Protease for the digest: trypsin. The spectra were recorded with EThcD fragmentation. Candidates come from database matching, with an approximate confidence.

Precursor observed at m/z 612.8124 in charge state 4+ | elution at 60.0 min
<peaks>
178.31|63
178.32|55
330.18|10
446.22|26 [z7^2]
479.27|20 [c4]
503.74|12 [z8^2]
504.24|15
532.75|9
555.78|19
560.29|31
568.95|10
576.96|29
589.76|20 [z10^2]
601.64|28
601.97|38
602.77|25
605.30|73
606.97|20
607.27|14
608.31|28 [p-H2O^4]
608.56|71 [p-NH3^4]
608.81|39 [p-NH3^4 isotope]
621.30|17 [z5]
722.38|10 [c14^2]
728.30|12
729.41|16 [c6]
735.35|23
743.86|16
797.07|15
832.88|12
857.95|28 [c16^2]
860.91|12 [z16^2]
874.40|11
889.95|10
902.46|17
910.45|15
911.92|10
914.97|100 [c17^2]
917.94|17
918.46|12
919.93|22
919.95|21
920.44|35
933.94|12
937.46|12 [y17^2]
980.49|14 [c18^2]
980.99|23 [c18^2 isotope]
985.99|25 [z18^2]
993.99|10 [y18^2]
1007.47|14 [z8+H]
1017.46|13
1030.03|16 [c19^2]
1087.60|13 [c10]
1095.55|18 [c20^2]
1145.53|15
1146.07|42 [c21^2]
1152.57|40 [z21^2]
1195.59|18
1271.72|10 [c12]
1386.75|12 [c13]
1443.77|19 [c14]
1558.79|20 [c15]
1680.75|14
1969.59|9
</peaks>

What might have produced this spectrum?
#1 QVPHLHSSIALADGDRNMVMTR | 0.99

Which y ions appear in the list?
y17 and y18.

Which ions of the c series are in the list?
c4, c6, c10, c12, c13, c14, c15, c16, c17, c18, c19, c20 and c21.

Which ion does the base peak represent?
mz=914.97; ion=c17^2; description=the first 17 residues (QVPHLHSSIALADGDRN), charge 2+